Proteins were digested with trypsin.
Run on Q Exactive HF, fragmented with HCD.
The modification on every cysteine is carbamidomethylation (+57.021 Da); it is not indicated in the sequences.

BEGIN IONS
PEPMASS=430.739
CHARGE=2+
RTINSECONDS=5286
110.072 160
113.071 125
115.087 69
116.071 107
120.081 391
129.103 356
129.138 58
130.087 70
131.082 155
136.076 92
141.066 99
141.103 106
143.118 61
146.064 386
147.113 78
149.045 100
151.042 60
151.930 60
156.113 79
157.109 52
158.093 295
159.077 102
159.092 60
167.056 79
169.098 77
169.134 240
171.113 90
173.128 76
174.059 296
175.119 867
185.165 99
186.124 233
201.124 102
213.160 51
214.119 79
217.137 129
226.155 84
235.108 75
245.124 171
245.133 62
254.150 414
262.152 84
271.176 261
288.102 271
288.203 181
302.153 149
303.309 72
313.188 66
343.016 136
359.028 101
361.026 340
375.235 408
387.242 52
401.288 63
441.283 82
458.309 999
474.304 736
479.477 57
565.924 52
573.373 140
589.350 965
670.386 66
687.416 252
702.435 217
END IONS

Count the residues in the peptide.
The peptide has 7 residues.

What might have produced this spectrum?
(+42.01)-MNVVLSR [near certain, 99%]

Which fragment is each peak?
146.06 a1, 157.11 y1-H2O, 158.09 y1-NH3, 174.06 b1, 175.12 y1, 245.12 y2-NH3, 262.15 y2, 288.10 b2, 313.19 int NVV, 375.24 y3, 474.30 y4, 573.37 y5, 670.39 y6-NH3, 687.42 y6

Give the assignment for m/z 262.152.
The peak at m/z 262.152 is assigned to y2, which represents the last 2 residues (SR), charge 1+.

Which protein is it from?
CBY1-interacting BAR domain-containing protein 2 (Cibar2, Q3V2J0), residues 1 to 7.